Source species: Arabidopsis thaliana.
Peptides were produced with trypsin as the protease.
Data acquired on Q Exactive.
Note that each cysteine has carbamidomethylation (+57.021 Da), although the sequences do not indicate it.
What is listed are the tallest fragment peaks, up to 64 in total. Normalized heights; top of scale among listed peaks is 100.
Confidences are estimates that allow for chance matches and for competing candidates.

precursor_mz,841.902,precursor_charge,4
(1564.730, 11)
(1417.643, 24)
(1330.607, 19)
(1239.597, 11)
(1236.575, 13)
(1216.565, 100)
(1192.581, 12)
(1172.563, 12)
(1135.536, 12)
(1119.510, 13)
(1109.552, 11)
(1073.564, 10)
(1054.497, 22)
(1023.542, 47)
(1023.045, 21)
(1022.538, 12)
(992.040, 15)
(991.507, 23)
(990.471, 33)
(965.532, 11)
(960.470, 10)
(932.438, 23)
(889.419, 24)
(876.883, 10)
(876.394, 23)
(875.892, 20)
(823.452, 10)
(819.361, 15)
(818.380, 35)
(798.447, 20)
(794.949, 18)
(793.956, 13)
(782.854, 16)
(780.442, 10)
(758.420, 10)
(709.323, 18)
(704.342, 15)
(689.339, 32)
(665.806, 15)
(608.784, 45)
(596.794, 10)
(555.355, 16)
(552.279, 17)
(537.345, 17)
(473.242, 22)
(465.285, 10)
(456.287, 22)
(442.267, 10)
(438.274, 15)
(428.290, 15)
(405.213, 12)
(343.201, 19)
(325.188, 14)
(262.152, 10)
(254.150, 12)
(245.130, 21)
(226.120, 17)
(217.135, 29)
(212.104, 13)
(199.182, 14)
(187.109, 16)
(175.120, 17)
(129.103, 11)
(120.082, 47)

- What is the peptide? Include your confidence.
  {"LGTALVQDPQM(ox)SPFLDAFSNPETAEHFTER": 0.99}

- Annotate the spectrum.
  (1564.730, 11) y13
(1417.643, 24) y12
(1330.607, 19) y11
(1239.597, 11) b12-18
(1236.575, 13) unknown
(1216.565, 100) y10
(1192.581, 12) unknown
(1172.563, 12) unknown
(1135.536, 12) unknown
(1119.510, 13) y9
(1109.552, 11) unknown
(1073.564, 10) unknown
(1054.497, 22) y18^2+
(1023.542, 47) b10
(1023.045, 21) unknown
(1022.538, 12) unknown
(992.040, 15) unknown
(991.507, 23) unknown
(990.471, 33) y8
(965.532, 11) unknown
(960.470, 10) unknown
(932.438, 23) y16^2+
(889.419, 24) y7
(876.883, 10) unknown
(876.394, 23) y15^2+ isotope
(875.892, 20) y15^2+
(823.452, 10) unknown
(819.361, 15) unknown
(818.380, 35) y6
(798.447, 20) b8
(794.949, 18) unknown
(793.956, 13) unknown
(782.854, 16) y13^2+
(780.442, 10) b8-18
(758.420, 10) unknown
(709.323, 18) y12^2+
(704.342, 15) unknown
(689.339, 32) y5
(665.806, 15) y11^2+
(608.784, 45) y10^2+
(596.794, 10) unknown
(555.355, 16) b6
(552.279, 17) y4
(537.345, 17) b6-18
(473.242, 22) internal PFLD
(465.285, 10) unknown
(456.287, 22) b5
(442.267, 10) unknown
(438.274, 15) b5-18
(428.290, 15) a5
(405.213, 12) y3
(343.201, 19) b4
(325.188, 14) b4-18
(262.152, 10) unknown
(254.150, 12) b3-18
(245.130, 21) internal PF
(226.120, 17) internal PQ
(217.135, 29) internal PF-28
(212.104, 13) internal NP
(199.182, 14) unknown
(187.109, 16) unknown
(175.120, 17) y1
(129.103, 11) unknown
(120.082, 47) imm. F